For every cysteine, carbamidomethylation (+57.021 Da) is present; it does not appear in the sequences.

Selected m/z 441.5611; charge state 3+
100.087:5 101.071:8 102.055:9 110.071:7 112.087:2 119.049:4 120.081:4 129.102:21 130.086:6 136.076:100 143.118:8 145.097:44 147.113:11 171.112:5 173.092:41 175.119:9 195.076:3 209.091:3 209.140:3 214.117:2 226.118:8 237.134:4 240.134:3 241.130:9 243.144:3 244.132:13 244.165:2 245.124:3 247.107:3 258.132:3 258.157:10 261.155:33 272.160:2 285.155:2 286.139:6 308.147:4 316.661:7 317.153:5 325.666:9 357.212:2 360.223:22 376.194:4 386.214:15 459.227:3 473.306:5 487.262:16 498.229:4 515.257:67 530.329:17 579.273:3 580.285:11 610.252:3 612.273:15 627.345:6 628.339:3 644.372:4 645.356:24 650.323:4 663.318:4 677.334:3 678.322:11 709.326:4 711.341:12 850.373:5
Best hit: TRQEYN[Deamidated]GLVNK - near certain, 99%
Modified residues: deamidation on N6 | Monoisotopic mass: 1321.6626 Da | Error: -0.9 ppm | Matched intensity: 64% | Bonds covered: 9 of 10 | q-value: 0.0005 | Source protein: Protein translocase subunit SecA (Mp_5g09750, A0AAF6BGP6) | Protein's organism: Marchantia polymorpha | Observed mass: 1321.661 Da | Order taken from the database: T1-R2
Peak annotations: 101.071 is imm Q, 102.055 is imm E, 112.087 is imm R-NH3, 129.102 is y1-H2O, 130.086 is y1-NH3, 136.076 is imm Y, 143.118 is internal GL-CO, 147.113 is y1, 171.112 is internal GL, 214.117 is internal VN, 241.130 is b2-NH3, 243.144 is y2-H2O, 244.132 is y2-NH3, 258.132 is b4²⁺, 258.157 is b2, 261.155 is y2, 286.139 is internal N[Deamidated]GL, 360.223 is y3, 386.214 is b3, 473.306 is y4, 487.262 is a4, 498.229 is b4-NH3, 515.257 is b4, 530.329 is y5, 645.356 is y6, 650.323 is a5, 678.322 is b5, 850.373 is b7

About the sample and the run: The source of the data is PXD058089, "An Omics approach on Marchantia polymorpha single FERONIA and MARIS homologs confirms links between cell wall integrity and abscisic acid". Taxonomy: Marchantia polymorpha. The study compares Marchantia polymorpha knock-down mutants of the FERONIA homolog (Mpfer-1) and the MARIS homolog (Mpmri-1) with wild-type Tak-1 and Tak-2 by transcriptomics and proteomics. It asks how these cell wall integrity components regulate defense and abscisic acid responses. Sample details: run type: fraction series; material: thallus with rhizoids; pooled conditions: Tak-1, Tak-2, Mpfer-1, Mpmri-1; extract: strong cation exchange fractionation; fraction: SCX fraction 8. The digest was prepared with trypsin. The instrument was Q Exactive Plus, and the fragmentation method was HCD.